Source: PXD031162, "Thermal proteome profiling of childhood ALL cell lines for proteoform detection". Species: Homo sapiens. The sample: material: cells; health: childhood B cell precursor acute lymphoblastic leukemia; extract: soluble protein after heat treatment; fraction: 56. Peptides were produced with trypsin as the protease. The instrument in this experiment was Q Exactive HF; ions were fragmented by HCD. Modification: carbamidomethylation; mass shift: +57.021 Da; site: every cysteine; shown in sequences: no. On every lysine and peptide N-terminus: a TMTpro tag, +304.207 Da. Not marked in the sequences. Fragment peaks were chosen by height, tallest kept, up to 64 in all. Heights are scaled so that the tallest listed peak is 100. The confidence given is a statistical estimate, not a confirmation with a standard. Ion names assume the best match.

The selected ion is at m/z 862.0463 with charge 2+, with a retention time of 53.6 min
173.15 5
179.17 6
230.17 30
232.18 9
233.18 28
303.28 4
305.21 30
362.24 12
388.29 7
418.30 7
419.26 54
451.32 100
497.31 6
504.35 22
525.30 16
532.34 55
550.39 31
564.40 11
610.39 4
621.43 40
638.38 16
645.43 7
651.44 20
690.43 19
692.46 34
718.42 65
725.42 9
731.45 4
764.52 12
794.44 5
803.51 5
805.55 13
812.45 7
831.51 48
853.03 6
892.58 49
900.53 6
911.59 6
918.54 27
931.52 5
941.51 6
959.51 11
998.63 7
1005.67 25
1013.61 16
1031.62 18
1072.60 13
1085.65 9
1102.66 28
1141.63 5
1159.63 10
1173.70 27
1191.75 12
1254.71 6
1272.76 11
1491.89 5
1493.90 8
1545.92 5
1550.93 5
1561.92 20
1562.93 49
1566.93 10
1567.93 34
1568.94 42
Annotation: 305.21 = cleaved tag | 419.26 = b1 | 451.32 = y1 | 504.35 = a2 | 532.34 = b2 | 550.39 = y2 | 621.43 = y3 | 690.43 = a3 | 692.46 = y4 | 718.42 = b3 | 803.51 = a4 | 805.55 = y5 | 831.51 = b4 | 892.58 = y6 | 900.53 = b5-H2O | 918.54 = b5 | 1005.67 = y7 | 1013.61 = b6-H2O | 1031.62 = b6 | 1102.66 = b7 | 1173.70 = b8 | 1191.75 = y8 | 1272.76 = b9
Proposed sequence: NLWISLAAVK
Posterior probability: 99%
Alternative assignments: none in contention
Formula: C69[13C]14H137N15[15N]4O19; Calculated monoisotopic mass: 1722.0689 Da; Share of listed intensity explained: 60%; Backbone bonds with an ion: 9 of 9; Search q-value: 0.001; Taxon: Homo sapiens; Observed mass: 1722.078 Da; Specificity: one end was not made by the enzyme; Order not fixed by the main ion series: none